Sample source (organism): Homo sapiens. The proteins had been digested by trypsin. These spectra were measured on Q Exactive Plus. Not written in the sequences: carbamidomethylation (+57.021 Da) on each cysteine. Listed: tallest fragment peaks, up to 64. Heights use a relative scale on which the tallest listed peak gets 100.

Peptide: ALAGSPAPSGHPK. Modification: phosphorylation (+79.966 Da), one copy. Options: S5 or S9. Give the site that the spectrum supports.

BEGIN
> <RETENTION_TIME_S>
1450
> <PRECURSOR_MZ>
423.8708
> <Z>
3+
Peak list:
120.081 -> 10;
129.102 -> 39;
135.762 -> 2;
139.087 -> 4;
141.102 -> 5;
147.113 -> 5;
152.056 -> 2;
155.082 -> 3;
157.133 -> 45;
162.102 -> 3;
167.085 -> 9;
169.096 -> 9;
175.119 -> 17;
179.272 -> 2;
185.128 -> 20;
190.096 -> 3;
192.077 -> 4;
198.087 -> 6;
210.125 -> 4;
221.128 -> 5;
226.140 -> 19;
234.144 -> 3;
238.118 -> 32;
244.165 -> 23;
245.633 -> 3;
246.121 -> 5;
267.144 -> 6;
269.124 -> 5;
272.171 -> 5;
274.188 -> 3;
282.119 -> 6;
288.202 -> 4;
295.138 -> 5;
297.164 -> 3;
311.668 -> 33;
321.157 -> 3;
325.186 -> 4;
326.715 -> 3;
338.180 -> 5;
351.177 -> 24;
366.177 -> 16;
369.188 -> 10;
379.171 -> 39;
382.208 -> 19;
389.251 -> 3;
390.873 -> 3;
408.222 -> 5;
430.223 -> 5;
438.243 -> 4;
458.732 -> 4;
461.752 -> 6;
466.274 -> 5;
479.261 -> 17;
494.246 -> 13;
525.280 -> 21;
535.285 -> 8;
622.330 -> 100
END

Placement on S5 fits y6^2 at 311.668, y5 at 525.280 and y6 at 622.330; placement on S9 does not. The answer is S5, corresponding to ALAGS[Phospho]PAPSGHPK.

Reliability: 99%
Fragment matches: 129.102 y1-H2O; 141.102 internal PA-CO; 147.113 y1; 157.133 a2; 169.096 internal PA; 185.128 b2; 244.165 y2; 282.119 internal SGH; 311.668 y6^2; 338.180 y7-H2O^2; 379.171 internal PSGH; 382.208 b5-H3PO4; 430.223 y9-H3PO4^2; 438.243 y4; 458.732 y10-H3PO4^2; 479.261 b6-H3PO4; 525.280 y5; 622.330 y6